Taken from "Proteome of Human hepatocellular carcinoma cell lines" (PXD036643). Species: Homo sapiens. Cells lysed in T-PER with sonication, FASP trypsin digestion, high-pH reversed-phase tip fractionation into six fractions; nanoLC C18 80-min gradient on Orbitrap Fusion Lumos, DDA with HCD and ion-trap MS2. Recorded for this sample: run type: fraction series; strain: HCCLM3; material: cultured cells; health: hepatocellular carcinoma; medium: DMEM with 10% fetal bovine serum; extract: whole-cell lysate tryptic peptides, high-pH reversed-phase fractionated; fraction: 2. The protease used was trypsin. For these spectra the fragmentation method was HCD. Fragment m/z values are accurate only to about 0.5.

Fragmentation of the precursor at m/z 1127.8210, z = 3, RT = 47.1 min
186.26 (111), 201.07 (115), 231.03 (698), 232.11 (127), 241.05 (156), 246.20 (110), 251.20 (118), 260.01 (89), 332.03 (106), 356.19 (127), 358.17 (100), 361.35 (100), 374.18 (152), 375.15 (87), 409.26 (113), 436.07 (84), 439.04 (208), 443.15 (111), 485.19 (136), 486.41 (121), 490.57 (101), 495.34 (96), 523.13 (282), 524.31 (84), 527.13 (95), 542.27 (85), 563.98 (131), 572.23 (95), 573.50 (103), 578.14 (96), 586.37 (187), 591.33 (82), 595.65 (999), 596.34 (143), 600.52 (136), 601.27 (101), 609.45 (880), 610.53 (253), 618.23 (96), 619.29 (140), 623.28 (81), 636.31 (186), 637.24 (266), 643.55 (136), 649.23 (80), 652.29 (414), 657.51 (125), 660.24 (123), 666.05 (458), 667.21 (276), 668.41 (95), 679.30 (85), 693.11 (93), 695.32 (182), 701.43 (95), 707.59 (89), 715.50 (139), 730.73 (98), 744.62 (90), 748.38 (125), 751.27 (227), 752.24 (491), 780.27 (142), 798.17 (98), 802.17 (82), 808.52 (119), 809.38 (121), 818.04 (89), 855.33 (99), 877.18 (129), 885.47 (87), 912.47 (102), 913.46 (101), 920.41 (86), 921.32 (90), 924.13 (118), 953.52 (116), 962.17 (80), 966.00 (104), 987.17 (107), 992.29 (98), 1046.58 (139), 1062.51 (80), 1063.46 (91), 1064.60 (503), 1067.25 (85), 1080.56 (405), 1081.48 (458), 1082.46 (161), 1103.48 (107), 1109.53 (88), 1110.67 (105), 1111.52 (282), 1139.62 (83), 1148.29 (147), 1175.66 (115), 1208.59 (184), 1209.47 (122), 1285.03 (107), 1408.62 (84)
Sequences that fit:
1. C(cam)GSGPVHISGQ(deam)HLVAVEEDAESEDEEEEDVK, probability 35%
2. C(cam)GSGPVHISGQHLVAVEEDAESEDEEEEDVK via the M+1 peak, probability 10%
A deamidated peptide is hard to tell from a heavier isotope of the unmodified one.
Fragment matches under the best match: {"246.20": "y2", "361.35": "y3", "619.29": "y5", "748.38": "y6", "992.29": "y8", "1208.59": "y10", "1408.62": "y12", "695.32": "b7", "808.52": "b8", "1081.48": "b11", "1103.48": "y9-18", "1063.46": "b11-18", "1064.60": "b11-17", "1209.47": "y10 iso1"}